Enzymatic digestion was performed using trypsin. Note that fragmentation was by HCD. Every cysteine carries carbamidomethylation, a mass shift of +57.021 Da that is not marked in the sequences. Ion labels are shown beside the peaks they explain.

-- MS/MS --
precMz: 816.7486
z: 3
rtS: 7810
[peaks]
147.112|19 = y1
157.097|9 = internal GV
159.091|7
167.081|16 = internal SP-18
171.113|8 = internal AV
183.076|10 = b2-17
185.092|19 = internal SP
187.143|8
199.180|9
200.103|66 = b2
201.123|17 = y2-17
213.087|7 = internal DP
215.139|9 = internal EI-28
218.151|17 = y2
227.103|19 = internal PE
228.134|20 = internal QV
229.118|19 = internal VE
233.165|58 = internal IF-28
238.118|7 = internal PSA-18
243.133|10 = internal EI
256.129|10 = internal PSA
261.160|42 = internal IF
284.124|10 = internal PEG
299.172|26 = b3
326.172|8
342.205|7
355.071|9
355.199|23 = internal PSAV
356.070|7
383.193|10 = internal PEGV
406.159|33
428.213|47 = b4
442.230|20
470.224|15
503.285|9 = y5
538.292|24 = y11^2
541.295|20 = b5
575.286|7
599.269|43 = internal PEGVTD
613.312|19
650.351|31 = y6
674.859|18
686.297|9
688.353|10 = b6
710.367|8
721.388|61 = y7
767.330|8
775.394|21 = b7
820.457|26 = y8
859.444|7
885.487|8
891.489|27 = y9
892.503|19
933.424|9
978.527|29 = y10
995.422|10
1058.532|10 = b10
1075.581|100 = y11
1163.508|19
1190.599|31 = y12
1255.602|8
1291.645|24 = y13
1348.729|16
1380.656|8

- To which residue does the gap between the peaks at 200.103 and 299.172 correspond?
  The spacing comes out at 99.069. That corresponds to valine (V), residue mass 99.068.

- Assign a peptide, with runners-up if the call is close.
  AQVEIFSPEGVTDPSAVAFDAVAK
Reliability: 99%

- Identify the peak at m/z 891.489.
  The signal at m/z 891.489 corresponds to y9, namely the last 9 residues (AVAFDAVAK), charge 1+.

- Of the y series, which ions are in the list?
  y1, y2, y5, y6, y7, y8, y9, y10, y11, y12 and y13.

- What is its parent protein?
  Signal recognition particle receptor FtsY (ftsY, A0A1Z3NAD6, Bdellovibrio bacteriovorus), residues 255 to 278.